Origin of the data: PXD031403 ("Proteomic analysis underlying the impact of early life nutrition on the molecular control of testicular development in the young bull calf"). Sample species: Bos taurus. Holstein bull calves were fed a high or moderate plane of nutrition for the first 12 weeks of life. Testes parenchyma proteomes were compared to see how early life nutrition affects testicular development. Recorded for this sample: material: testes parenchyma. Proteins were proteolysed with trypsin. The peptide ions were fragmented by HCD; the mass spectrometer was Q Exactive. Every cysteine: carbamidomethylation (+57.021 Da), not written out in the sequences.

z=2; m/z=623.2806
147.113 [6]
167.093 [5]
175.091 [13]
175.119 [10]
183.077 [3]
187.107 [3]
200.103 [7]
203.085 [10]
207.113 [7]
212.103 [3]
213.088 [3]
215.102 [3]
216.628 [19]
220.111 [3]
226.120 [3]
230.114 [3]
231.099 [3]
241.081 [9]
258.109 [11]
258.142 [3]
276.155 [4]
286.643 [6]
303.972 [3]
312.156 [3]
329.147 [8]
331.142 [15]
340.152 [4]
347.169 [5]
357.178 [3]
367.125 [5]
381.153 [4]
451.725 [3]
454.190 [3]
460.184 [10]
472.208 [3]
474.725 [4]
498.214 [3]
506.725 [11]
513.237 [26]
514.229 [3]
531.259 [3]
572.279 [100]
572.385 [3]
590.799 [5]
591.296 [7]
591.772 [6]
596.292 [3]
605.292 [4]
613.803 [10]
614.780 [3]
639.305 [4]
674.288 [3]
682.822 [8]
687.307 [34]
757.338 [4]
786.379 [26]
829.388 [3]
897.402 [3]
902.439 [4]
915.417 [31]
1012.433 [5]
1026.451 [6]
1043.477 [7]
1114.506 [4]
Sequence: MAQEVDPQGDR (0.99)
Modifications: none
Formula: C49H80N16O20S
Precursor error: +0.9 ppm
Explained intensity: 67%
Bond coverage: 8 of 10
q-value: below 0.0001
From protein: Interferon-induced GTP-binding protein Mx1 (MX1, P79135)
Protein positions: 220-230
Protein's organism: Bos taurus
Measured neutral mass: 1244.547 Da
Stretches of unproven order: P7-Q8, G9-D10
Assigned peaks: 175.091 a(2)+, 175.119 y(1)+, 187.107 int(VD-CO), 200.103 int(AQ), 203.085 b(2)+, 213.088 int(DP), 215.102 int(VD), 226.120 int(PQ), 230.114 int(QE-CO), 258.109 int(QE), 286.643 y(5)++, 312.156 int(VDP), 329.147 int(AQE), 331.142 b(3)+, 347.169 y(3)+, 357.178 int(QEV), 460.184 b(4)+, 472.208 int(QEVD), 513.237 y(9)-H2O++, 572.279 y(5)+, 674.288 b(6)+, 687.307 y(6)+, 786.379 y(7)+, 897.402 y(8)-H2O+, 915.417 y(8)+, 1026.451 y(9)-NH3+, 1043.477 y(9)+, 1114.506 y(10)+